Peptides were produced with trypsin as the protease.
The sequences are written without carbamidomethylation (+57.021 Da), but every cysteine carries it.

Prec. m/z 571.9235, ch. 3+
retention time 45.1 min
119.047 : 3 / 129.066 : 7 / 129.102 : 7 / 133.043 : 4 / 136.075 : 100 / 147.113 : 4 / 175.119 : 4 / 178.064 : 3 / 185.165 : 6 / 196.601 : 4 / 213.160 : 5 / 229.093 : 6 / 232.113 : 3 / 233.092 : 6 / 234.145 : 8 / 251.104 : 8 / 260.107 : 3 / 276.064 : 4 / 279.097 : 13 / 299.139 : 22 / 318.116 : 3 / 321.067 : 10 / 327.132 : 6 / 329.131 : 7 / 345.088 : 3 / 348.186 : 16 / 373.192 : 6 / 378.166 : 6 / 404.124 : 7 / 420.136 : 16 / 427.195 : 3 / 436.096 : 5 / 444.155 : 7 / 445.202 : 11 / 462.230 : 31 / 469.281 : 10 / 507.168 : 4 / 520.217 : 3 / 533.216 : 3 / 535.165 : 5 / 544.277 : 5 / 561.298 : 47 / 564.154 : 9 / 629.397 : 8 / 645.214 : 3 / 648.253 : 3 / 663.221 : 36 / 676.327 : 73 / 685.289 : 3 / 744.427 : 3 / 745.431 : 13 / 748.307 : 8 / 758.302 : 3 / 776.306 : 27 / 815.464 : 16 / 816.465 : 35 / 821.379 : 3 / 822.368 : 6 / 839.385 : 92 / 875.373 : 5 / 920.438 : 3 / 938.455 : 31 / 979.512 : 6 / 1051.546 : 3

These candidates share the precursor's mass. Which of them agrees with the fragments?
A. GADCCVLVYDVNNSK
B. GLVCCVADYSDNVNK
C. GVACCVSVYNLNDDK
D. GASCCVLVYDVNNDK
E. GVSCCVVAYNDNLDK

A fits best. Series b and y, matched ions: 15 for A, 4 for B, 1 for C, 3 for D and 1 for E.

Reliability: very high
Fragment assignments:
y1+ 147.113
y2+ 234.145
y3+ 348.186
y4+ 462.230
y5+ 561.298
y6+ 676.327
y7+ 839.385
y8+ 938.455
y9+ 1051.546
b2+ 129.066
b4+ 404.124
b5+ 564.154
b6+ 663.221
b7+ 776.306
b8+ 875.373
y1-H2O+ 129.102
y4-NH3+ 445.202
y5-NH3+ 544.277
y7-H2O+ 821.379
y7-NH3+ 822.368
y8-H2O+ 920.438
b6-H2O+ 645.214
b7-H2O+ 758.302
a7+ 748.307
internal VL-CO 185.165
internal VL 213.160
internal NN 229.093
internal CV-CO 232.113
internal YD-CO 251.104
internal CV 260.107
internal DC 276.064
internal YD 279.097
internal CC 321.067
internal CVL 373.192
internal VYD 378.166
internal CCV 420.136
internal DCC 436.096
internal DCCV 535.165
C(cam) immonium 133.043
Y immonium 136.075